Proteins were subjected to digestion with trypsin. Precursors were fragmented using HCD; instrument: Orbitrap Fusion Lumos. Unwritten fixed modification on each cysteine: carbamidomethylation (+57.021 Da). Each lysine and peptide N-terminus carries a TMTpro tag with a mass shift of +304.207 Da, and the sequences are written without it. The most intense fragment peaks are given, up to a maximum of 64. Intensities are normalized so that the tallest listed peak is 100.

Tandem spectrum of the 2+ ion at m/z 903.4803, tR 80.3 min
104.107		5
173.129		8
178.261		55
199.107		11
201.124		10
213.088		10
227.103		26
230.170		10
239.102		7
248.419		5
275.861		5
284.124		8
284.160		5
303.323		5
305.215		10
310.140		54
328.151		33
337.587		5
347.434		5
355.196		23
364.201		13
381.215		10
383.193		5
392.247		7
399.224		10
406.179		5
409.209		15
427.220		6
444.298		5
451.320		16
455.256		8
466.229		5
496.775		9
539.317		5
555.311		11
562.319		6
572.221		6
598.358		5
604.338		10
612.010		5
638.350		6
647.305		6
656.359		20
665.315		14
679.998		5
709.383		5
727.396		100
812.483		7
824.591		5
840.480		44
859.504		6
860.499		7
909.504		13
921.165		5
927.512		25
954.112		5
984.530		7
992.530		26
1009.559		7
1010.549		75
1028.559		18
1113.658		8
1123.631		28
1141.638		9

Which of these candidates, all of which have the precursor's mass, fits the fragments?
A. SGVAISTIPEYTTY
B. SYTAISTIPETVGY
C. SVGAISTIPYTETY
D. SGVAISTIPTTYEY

It's B: SYTAISTIPETVGY. Ion matches (b and y): 1 for A, 10 for B, 1 for C and 1 for D.

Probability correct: 99%
Peak identities: 239.102 (y2); 665.315 (y6); 392.247 (b1); 555.311 (b2); 656.359 (b3); 727.396 (b4); 840.480 (b5); 927.512 (b6); 1028.559 (b7); 1141.638 (b8); 647.305 (y6-H2O); 638.350 (b3-H2O); 709.383 (b4-H2O); 909.504 (b6-H2O); 1010.549 (b7-H2O); 1123.631 (b8-H2O); 812.483 (a5); 173.129 (internal IS-CO); 199.107 (internal PE-CO); 201.124 (internal IS); 227.103 (internal PE); 310.140 (internal PET-H2O); 328.151 (internal PET); 399.224 (internal STIP); 427.220 (internal PETV); 305.215 (intact tag)